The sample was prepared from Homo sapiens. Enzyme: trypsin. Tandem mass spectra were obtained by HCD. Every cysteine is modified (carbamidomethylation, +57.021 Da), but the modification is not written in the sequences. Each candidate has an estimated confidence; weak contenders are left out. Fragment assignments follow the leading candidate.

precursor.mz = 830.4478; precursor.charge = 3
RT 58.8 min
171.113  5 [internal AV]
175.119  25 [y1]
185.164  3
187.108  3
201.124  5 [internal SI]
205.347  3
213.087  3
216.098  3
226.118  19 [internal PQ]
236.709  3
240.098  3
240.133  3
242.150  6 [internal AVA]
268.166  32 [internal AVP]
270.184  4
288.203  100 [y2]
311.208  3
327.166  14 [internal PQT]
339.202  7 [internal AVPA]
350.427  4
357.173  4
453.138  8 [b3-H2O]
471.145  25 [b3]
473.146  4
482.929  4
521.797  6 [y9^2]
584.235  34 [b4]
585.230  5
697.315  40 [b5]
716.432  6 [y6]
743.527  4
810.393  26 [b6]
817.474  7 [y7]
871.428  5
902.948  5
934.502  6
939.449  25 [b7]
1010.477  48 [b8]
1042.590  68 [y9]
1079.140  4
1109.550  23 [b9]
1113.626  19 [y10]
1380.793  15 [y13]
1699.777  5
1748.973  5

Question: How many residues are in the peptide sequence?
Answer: Residues: 22.

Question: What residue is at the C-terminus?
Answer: It is arginine (R).

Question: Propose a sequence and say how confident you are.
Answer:
- (+42.01)-CMHLLLEAVPAVAPQTSILDLR	0.99

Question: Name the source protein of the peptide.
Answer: Peroxidasin homolog (PXDN, Q92626), residues 49 to 70.

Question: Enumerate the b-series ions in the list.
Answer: b3, b4, b5, b6, b7, b8 and b9.